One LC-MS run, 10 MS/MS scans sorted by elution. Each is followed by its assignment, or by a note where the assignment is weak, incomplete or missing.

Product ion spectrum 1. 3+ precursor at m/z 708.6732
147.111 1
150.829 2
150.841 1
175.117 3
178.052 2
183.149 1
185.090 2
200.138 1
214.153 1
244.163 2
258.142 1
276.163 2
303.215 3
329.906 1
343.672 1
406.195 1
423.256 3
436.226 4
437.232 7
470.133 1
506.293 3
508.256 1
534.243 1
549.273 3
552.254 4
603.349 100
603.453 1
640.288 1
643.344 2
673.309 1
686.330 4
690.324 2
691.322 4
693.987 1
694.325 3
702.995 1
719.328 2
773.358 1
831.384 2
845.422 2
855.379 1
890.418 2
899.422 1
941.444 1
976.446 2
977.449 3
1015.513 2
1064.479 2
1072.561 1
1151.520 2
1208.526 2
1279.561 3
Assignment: KGGAGGTRSAAGSSSGFHSWTR isolated at M+2
How sure: very likely, 90%
Monoisotopic mass: 2121.0100 Da; Matched intensity: 15%; Cleavages seen: 11 of 21
Assigned peaks: 175.117 y1, 276.163 y2, 549.273 y4, 686.330 y5, 343.672 y5²⁺, 890.418 y7, 977.449 y8, 1064.479 y9, 1151.520 y10, 1208.526 y11, 1279.561 y12, 640.288 y12²⁺, 719.328 y14²⁺

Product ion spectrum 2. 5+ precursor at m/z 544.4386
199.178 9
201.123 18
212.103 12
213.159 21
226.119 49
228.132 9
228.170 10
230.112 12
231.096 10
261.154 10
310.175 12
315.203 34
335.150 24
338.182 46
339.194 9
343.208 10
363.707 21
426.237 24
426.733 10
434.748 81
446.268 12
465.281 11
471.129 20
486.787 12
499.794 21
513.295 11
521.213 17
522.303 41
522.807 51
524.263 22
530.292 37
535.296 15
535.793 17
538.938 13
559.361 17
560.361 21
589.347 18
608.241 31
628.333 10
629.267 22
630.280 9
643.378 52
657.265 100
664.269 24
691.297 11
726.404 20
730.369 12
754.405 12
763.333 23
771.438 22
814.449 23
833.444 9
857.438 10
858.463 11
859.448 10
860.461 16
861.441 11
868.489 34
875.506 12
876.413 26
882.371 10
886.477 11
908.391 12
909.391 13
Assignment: none found

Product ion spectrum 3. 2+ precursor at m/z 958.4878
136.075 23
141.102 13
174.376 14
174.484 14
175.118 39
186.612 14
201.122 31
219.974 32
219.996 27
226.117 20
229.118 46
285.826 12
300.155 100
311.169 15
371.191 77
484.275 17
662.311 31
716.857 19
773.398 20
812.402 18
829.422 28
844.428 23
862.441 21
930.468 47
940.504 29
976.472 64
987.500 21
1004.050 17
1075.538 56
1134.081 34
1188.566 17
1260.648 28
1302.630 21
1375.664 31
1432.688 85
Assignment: DLAALGDK[Carbamidomethyl]VNSLGETAER
How sure: likely, 75%
Assigned peaks: 175.118 y1, 662.311 y6, 862.441 y8, 976.472 y9, 1075.538 y10, 1260.648 y11, 1375.664 y12, 1432.688 y13, 716.857 y13²⁺, 773.398 y14²⁺, 844.428 y16²⁺, 229.118 b2, 300.155 b3, 371.191 b4, 484.275 b5, 940.504 b9, 201.122 a2

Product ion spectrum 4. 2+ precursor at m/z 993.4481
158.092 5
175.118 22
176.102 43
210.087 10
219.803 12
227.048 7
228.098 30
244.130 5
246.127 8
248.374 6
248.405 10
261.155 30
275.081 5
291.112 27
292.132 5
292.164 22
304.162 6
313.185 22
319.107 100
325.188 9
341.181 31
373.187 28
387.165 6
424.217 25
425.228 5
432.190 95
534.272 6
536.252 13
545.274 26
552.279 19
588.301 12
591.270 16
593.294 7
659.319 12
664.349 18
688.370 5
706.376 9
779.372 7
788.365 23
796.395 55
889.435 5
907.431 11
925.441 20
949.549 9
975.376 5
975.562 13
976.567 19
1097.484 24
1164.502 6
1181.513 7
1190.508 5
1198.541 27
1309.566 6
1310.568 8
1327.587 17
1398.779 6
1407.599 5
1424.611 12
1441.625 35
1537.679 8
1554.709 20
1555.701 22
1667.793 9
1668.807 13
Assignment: [Carbamidomethyl]-TC[Carbamidomethyl]LLNETGDEPFQYKN
How sure: very likely, 85%
Monoisotopic mass: 1984.8837 Da; Mass error: -1.0 ppm; Matched intensity: 69%; Cleavages seen: 11 of 15
Assigned peaks: 261.155 y2, 424.217 y3, 552.279 y4, 796.395 y6, 925.441 y7, 1097.484 y9, 1198.541 y10, 1327.587 y11, 1441.625 y12, 1554.709 y13, 1667.793 y14, 319.107 b2, 432.190 b3, 545.274 b4, 659.319 b5, 788.365 b6, 1190.508 b10, 244.130 y2-NH3, 779.372 y6-NH3, 907.431 y7-H2O, 1181.513 y10-NH3, 591.270 y10-NH3²⁺, 1309.566 y11-H2O, 1310.568 y11-NH3, 1424.611 y12-NH3, 1537.679 y13-NH3, 291.112 a2, 292.132 int QY, 292.164 int YK, 373.187 int PFQ, 536.252 int PFQY, 664.349 int PFQYK, 1555.701 y13+i, 1668.807 y14+i

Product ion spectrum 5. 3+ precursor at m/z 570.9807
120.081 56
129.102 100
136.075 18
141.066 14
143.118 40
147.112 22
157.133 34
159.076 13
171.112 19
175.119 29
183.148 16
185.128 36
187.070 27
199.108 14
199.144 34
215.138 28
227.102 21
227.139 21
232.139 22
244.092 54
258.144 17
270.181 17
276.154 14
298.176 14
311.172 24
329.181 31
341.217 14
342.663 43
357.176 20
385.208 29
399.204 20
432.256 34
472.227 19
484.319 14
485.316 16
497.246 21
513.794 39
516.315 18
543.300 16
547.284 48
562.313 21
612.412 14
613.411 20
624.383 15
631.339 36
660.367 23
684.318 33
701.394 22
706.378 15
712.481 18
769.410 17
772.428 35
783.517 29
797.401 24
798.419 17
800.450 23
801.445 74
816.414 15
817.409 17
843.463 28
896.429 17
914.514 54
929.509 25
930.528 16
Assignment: FRHENIIGIN[Deamidated]DIIR
How sure: likely, 80%
Assigned peaks: 175.119 y1, 516.315 y4, 631.339 y5, 801.445 y7, 914.514 y8, 684.318 b5, 342.663 b5²⁺, 797.401 b6, 399.204 b6²⁺, 769.410 a6, 341.217 int NII, 357.176 int ENI, 120.081 F immonium

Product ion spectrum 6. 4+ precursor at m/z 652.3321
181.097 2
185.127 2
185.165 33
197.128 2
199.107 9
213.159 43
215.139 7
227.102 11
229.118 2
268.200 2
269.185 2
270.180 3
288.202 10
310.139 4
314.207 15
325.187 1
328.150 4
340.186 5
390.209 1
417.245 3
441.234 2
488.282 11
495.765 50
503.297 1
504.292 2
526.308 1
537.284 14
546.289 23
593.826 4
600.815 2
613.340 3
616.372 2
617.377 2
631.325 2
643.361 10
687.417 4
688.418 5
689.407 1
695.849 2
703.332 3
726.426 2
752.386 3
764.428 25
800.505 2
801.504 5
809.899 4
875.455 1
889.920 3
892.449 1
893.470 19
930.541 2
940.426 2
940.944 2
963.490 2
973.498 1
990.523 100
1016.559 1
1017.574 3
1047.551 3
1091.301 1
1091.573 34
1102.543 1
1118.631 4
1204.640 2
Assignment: RQLQSLTC[Carbamidomethyl]DLESLRGTNESLER isolated at M+1
How sure: very likely, 90%
Monoisotopic mass: 2604.2926 Da; Matched intensity: 5%; Cleavages seen: 9 of 21
Assigned peaks: 417.245 y3, 631.325 y11²⁺, 695.849 y12²⁺, 752.386 y13²⁺, 809.899 y14²⁺, 889.920 y15²⁺, 526.308 b4, 613.340 b5, 726.426 b6, 1102.543 b9

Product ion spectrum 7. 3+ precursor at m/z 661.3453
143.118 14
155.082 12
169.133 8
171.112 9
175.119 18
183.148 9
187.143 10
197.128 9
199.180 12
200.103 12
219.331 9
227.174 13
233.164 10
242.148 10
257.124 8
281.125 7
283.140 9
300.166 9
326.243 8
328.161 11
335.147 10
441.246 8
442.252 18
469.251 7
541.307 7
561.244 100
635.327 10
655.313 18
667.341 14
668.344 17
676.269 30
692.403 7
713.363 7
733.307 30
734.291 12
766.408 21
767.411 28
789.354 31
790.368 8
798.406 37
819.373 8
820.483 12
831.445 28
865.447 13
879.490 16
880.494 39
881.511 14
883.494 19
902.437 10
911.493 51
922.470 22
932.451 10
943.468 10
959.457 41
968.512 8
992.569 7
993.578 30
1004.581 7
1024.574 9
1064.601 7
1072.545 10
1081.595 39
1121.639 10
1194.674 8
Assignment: VPGSPFQFTVGPLGEGGAHK
How sure: likely, 80%
Assigned peaks: 469.251 y5, 655.313 y7, 328.161 y7²⁺, 865.447 y9, 922.470 y10, 635.327 y13²⁺, 197.128 b2, 713.363 b7, 943.468 b9-H2O, 169.133 a2

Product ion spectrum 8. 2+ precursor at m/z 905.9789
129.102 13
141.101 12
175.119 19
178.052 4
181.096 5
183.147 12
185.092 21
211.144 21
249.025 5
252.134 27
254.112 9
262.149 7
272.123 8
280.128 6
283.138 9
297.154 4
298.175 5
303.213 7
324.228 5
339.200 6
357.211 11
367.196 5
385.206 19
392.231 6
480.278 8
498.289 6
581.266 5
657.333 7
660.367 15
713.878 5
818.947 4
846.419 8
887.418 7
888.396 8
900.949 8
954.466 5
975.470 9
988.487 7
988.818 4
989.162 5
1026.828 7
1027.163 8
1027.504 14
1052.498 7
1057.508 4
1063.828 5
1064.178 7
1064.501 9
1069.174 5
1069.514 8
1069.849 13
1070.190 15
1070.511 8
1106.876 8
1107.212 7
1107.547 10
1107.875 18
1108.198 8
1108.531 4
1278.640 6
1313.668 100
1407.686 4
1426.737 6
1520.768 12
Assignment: [Carbamidomethyl]-VIDLPGGGAAFVMEHLK
How sure: long shot, 30%
Runners-up: VID[Carbamidomethyl]LPGGGAAFVMEHLK (long shot, 5%)
Too few site-determining ions to place the modification firmly.
Assigned peaks for the first candidate: 657.333 y5, 1313.668 y13, 1426.737 y14, 713.878 y14²⁺, 385.206 b3, 498.289 b4, 367.196 b3-H2O, 480.278 b4-H2O, 129.102 a1, 357.211 a3

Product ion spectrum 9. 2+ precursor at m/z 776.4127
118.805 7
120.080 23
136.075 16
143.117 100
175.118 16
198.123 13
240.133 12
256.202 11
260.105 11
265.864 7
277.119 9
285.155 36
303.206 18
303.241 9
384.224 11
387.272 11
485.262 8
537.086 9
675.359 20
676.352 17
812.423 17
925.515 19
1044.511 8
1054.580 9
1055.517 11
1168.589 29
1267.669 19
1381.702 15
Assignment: GLNVTLSSTGRN[Deamidated]GFK
How sure: long shot, 35%
Assigned peaks: 1168.589 y11, 1267.669 y12, 1381.702 y13, 285.155 b3, 384.224 b4, 485.262 b5, 143.117 a2, 120.080 F immonium

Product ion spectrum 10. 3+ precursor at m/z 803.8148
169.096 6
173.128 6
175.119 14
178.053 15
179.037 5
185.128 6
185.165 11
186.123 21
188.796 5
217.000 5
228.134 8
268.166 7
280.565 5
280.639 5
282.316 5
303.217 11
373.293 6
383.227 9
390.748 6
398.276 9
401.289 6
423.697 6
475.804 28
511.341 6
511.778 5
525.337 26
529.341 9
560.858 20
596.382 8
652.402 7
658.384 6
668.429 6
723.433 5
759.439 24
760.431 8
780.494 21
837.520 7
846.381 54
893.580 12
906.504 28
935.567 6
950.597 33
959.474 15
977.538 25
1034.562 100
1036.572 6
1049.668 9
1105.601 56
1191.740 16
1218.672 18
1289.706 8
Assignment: [Carbamidomethyl]-LVKPTAIIGVAAIAGAFTEQILR
How sure: likely, 70%
Assigned peaks: 175.119 y1, 401.289 y3, 529.341 y4, 658.384 y5, 759.439 y6, 906.504 y7, 977.538 y8, 1034.562 y9, 1105.601 y10, 1218.672 y11, 1289.706 y12, 398.276 b3, 596.382 b5, 780.494 b7, 390.748 b7²⁺, 893.580 b8, 950.597 b9, 475.804 b9²⁺, 1049.668 b10, 525.337 b10²⁺, 560.858 b11²⁺, 1191.740 b12, 185.128 int AI, 228.134 int GVA, 383.227 int PTAI

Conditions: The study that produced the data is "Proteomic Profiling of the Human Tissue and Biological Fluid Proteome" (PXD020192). The material is from Homo sapiens. Sample details: material: medulla oblongata; clinical group: normal. Digestion: trypsin. MS instrument: Q Exactive HF | fragmentation: HCD.